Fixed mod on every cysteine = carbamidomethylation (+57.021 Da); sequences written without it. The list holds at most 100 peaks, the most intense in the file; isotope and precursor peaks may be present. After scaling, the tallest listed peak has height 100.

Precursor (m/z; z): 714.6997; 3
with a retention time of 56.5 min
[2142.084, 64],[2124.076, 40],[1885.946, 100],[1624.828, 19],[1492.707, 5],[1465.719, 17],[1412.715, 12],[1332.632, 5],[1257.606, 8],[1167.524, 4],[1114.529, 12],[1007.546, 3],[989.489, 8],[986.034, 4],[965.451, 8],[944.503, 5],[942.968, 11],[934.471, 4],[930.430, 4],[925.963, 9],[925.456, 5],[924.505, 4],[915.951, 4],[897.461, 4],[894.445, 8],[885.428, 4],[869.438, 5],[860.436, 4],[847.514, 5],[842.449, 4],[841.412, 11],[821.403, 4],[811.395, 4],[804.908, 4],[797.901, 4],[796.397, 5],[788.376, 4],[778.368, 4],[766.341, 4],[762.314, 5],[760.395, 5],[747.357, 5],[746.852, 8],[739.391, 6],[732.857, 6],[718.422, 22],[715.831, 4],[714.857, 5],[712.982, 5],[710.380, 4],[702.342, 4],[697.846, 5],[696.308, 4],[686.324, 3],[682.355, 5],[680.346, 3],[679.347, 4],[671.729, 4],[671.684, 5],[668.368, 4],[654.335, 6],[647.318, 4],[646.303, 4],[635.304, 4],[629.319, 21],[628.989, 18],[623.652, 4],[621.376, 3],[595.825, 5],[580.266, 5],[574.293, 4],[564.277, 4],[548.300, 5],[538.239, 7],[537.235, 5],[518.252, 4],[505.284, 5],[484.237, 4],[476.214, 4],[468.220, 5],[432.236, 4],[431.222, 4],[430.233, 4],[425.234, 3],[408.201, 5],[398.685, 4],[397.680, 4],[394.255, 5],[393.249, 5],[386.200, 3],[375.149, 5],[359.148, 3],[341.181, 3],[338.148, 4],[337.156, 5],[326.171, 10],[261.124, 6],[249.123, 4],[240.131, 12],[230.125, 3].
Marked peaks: y3+ +VKF at 393.25; y6+ +PVE at 718.42; y11++ at 595.83; y14++ +EAS at 739.39; y15+ +F at 1624.83; y16++ +Y at 894.45; y17++ +P at 942.97; y18+++ +K at 671.68; b4+ at 518.25; y8-NH3+ at 944.50; y16-H2O++ at 885.43; y17-NH3++ at 934.47; b2-H2O+ at 240.13; b5-H2O+ at 647.32; b8-NH3++ at 468.22; b17-H2O++ at 915.95; precursor+ at 2142.08
Possible sequences:
#1 EKPYFEASTGADKPVEVKF (90%)
Molecular formula: C99H148N22O31
Mass error: +4.3 ppm
Backbone bonds with an ion: 8 of 18
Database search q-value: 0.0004
Measured neutral mass: 2141.077 Da
Order not fixed by the main ion series: E6-S8, T9-K13, P14-E16, V17-F19

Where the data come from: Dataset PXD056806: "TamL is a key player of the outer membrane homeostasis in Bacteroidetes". The sample was taken from Flavobacterium johnsoniae. Experimental condition: medium: CYE medium. Protein cleavage by trypsin. Instrument of acquisition: timsTOF Pro.